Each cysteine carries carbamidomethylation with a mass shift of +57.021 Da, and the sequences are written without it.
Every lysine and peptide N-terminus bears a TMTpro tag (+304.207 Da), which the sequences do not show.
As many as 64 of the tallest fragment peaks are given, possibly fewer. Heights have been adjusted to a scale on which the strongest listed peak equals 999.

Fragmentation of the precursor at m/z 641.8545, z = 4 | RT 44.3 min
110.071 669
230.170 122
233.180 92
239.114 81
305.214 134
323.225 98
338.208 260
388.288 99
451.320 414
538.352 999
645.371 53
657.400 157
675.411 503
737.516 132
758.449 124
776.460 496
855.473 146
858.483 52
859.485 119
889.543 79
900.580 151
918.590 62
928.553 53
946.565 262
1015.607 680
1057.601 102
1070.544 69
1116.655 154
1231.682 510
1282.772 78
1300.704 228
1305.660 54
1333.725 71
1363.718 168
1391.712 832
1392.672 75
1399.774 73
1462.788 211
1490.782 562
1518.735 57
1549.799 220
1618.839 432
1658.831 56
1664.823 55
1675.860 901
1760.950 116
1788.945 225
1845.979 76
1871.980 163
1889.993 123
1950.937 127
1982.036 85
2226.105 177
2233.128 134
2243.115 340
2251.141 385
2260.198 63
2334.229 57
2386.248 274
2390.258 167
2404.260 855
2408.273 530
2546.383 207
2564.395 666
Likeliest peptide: KYN[Deamidated]TDCVQGLTHSK
Estimated confidence: 99%
Mods: deamidation on N3 | Chemical formula: C93[13C]21H185N23[15N]6O34S | Theoretical neutral mass: 2563.3886 Da | Precursor mass error: +0.1 ppm | Cleavages seen: 13 of 13 | Residues whose order the peaks leave open: none
Ion assignments:
y1	451.320
y2	538.352
y3	675.411
y3++	338.208
y4	776.460
y5	889.543
y6	946.565
y9	1333.725
y11	1549.799
y12	1664.823
b1	737.516
b2	900.580
b3	1015.607
b4	1116.655
b5	1231.682
b6	1391.712
b7	1490.782
b8	1618.839
b9	1675.860
b10	1788.945
b11	1889.993
y3-H2O	657.400
y4-H2O	758.449
y6-H2O	928.553
y7-NH3	1057.601
b9-NH3	1658.831
b11-H2O	1871.980
a6	1363.718
a7	1462.788
a10	1760.950
precursor+++	855.473
precursor	2564.395
int. TH	239.114
imm H	110.071
tag ion	305.214

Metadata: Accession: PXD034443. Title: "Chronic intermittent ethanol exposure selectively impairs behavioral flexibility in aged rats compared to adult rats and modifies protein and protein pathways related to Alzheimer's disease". The sample comes from Rattus norvegicus. Digestion: trypsin. Recorded on Q Exactive HF.